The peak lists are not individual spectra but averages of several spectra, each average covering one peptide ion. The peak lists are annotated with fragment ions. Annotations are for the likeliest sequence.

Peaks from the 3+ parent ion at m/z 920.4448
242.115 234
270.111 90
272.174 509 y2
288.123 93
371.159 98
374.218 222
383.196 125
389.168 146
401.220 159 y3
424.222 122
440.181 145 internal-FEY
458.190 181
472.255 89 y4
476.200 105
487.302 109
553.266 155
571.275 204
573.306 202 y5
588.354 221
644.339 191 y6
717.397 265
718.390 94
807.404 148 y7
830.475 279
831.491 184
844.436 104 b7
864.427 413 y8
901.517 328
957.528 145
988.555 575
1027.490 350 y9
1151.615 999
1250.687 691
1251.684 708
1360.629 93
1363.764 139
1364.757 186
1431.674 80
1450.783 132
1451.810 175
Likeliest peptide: [Carbamidomethyl]-VWDSVLSEEAVLAFEYGYATAEPR, 0.45; VWDSVLSEEAVLAFE[Carbamidomethyl]YGYATAEPR, 0.40
Protein: 2-oxoglutarate dehydrogenase E1 component (sucA, P0AFG3); Residues: 654-677

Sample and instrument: Source species: Escherichia coli. Spectra were acquired by HCD fragmentation.